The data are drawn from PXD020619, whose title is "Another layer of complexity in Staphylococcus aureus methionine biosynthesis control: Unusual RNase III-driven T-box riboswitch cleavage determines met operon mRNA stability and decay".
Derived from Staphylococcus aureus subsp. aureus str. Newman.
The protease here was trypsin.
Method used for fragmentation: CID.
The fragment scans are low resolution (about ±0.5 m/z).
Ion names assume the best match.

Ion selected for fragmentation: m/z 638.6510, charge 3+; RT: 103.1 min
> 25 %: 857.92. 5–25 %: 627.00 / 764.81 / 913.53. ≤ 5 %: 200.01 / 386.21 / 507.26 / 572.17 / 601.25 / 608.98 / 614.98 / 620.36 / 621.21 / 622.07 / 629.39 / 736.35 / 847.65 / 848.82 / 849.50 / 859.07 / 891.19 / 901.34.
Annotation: y12^2 = 736.35, y13^2 = 764.81, y14^2 = 857.92, y15^3 = 614.98, b8 = 901.34, y14-H2O^2 = 848.82
Leading candidate: AQWGTLDEFK(+8)NEFANK(+8) - probable, 90%
Modified residues: a heavy SILAC label on K10 and a heavy SILAC label on K16 | Monoisotopic mass: 1912.9290 Da | Precursor error: +1.1 ppm | Matched intensity: 78% | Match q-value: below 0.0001 | Neutral mass: 1912.931 Da